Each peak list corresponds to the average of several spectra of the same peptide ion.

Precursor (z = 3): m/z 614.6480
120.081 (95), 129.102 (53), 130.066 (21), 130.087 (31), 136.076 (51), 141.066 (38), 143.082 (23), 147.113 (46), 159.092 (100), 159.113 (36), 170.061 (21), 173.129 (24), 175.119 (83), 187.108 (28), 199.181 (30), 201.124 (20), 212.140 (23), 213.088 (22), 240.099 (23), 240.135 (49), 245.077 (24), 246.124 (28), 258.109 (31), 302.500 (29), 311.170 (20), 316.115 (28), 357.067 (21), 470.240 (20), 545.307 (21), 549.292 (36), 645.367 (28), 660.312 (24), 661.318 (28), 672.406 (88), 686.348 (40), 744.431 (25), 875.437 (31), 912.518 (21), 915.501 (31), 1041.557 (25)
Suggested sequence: VSWDEALELIHHQHK
Confidence in the match: probable, 90%
PTMs: none
Molecular formula: C83H124N24O24
Calculated monoisotopic mass: 1840.9220 Da
Share of listed intensity explained: 31%
Bond coverage: 6 of 14
Residues whose order the peaks leave open: V1-S2, W3-L7, H12-H14
Annotated peaks: 129.10 -> y1-H2O | 130.09 -> y1-NH3 | 147.11 -> y1 | 159.09 -> Imm-W | 159.11 -> a2 | 187.11 -> b2 | 316.12 -> int. DEA | 549.29 -> y4 | 686.35 -> y5 | 912.52 -> y7 | 1041.56 -> y8

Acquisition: Sample origin: Escherichia coli. Fragmentation was carried out by HCD.